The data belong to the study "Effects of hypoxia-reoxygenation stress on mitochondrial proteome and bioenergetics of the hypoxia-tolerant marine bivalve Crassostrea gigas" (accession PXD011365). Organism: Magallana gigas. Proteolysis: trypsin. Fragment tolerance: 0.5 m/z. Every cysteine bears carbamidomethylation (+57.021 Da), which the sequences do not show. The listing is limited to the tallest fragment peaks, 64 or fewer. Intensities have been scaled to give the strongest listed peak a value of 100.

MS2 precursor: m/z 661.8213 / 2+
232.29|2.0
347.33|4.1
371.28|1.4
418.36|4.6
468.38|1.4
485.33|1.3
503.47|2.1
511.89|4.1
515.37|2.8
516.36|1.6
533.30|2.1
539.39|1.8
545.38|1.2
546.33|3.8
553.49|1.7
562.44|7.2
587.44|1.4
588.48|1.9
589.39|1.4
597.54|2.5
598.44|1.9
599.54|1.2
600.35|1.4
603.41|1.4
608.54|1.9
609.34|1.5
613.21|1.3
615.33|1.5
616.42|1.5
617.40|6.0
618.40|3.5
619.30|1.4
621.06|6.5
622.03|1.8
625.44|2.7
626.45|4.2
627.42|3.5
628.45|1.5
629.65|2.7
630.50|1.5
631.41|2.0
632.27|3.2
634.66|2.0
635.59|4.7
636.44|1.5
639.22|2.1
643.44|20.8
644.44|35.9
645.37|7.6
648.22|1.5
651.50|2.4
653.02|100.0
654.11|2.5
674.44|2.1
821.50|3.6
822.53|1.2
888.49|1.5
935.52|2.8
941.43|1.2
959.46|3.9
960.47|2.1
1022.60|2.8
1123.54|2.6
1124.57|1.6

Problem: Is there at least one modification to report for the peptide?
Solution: Yes, the peptide bears oxidation on M6.

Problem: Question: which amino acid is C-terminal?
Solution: K, lysine.

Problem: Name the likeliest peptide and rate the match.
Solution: QATSNM[Oxidation]QQASLK (near certain)

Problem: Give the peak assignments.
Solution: {"prec-H2O 2+": 653.02, "y10 2+": 562.44, "y4": 418.36, "y3": 347.33, "y9 2+": 511.89, "b9-NH3": 959.46, "y5": 546.33, "y7": 821.50, "b6-NH3": 632.27, "y8": 935.52, "y9": 1022.60, "y10": 1123.54, "b9-NH3 isotope": 960.47, "y6": 674.44, "y10 isotope": 1124.57, "y7 isotope": 822.53}